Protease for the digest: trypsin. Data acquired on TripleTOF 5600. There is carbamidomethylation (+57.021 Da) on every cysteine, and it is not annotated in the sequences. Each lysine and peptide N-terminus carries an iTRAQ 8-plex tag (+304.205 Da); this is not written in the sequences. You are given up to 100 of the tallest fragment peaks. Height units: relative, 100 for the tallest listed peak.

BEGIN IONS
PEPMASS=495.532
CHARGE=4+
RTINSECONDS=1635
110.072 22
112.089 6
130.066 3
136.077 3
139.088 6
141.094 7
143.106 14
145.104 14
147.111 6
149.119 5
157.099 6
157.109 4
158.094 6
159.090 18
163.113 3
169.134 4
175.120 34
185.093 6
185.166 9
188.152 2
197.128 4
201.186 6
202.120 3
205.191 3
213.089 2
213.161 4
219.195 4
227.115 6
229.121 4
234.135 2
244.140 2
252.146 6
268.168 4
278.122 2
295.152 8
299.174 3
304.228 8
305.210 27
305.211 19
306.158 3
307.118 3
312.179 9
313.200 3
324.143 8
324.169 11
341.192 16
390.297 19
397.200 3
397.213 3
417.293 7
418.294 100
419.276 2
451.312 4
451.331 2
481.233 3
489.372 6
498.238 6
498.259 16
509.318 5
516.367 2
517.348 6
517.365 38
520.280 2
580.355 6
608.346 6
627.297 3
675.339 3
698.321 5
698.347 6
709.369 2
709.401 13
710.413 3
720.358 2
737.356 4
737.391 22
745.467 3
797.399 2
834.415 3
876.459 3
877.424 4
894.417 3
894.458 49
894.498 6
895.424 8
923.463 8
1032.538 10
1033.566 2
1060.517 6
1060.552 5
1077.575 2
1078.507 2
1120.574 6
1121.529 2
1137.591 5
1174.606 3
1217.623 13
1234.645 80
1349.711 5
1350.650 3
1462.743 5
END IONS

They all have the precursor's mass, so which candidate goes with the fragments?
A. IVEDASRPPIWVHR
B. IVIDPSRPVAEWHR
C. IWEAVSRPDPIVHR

IVIDPSRPVAEWHR (B). b and y ions that find a matching peak: 6 for A, 14 for B and 3 for C.

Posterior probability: 0.99
Peak identities: {"175.120": "y1", "312.179": "y2", "498.259": "y3", "627.297": "y4", "698.347": "y5", "797.399": "y6", "894.458": "y7", "1137.591": "y9", "1234.645": "y10", "675.339": "y11++", "1462.743": "y12", "418.294": "b1", "517.365": "b2", "745.467": "b4", "157.109": "y1-H2O", "158.094": "y1-NH3", "295.152": "y2-NH3", "481.233": "y3-NH3", "876.459": "y7-H2O", "877.424": "y7-NH3", "1032.538": "y8-H2O", "1120.574": "y9-NH3", "1217.623": "y10-NH3", "894.498": "b13-NH3++", "390.297": "a1", "489.372": "a2", "157.099": "internal PS-CO", "169.134": "internal PV-CO", "185.093": "internal PS", "185.166": "internal VI-CO", "197.128": "internal PV", "213.089": "internal DP", "213.161": "internal VI", "244.140": "internal SR", "324.143": "internal WH", "341.192": "internal PSR", "110.072": "immonium H", "159.090": "immonium W", "305.211": "intact tag"}